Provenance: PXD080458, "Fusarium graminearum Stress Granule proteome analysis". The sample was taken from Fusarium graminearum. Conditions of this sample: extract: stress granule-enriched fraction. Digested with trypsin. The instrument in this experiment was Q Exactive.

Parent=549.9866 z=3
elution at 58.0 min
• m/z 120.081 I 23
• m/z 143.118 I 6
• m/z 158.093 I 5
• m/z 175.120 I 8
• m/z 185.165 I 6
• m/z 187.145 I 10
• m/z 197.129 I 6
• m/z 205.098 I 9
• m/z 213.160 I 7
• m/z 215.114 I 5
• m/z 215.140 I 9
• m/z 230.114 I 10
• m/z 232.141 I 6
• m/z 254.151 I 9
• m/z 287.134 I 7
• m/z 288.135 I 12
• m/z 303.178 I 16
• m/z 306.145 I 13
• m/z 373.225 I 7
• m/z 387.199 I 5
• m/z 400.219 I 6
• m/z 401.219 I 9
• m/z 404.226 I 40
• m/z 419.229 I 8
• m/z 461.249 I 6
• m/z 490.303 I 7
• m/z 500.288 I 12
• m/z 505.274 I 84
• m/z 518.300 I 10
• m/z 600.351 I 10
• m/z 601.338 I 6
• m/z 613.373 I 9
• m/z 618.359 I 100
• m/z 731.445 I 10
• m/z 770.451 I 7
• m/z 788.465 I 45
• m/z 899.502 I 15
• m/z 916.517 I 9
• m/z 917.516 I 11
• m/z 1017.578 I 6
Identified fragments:
| m/z | ion |
|---|---|
| 175.120 | y1 +R |
| 232.141 | y2 +G |
| 303.178 | y3 +A |
| 404.226 | y4 +T |
| 505.274 | y5 +T |
| 618.359 | y6 +L |
| 731.445 | y7 +I |
| 788.465 | y8 +G |
| 916.517 | y9 +Q |
| 1017.578 | y10 +T |
| 205.098 | b2 +FG |
| 306.145 | b3 +T |
| 419.229 | b4 +L |
| 518.300 | b5 +V |
| 917.516 | b9 |
| 158.093 | y1-NH3 |
| 215.114 | y2-NH3 |
| 387.199 | y4-NH3 |
| 600.351 | y6-H2O |
| 601.338 | y6-NH3 |
| 770.451 | y8-H2O |
| 288.135 | b3-H2O |
| 401.219 | b4-H2O |
| 500.288 | b5-H2O |
| 613.373 | b6-H2O |
| 899.502 | b9-H2O |
| 490.303 | a5 |
| 185.165 | int. LV-CO |
| 187.145 | int. TL-CO |
| 197.129 | int. TL-H2O |
| 213.160 | int. LV |
| 215.140 | int. TL |
| 230.114 | int. TQ |
| 287.134 | int. TQG |
| 400.219 | int. LTQG |
| 120.081 | immonium F |
Proposed sequence: FGTLVLTQGILTTAGR
P(correct): 99%
Next best: none
Elemental formula: C74H126N20O22 | Matched intensity: 95% | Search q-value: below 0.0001 | Order not shown by the fragments: F1-G2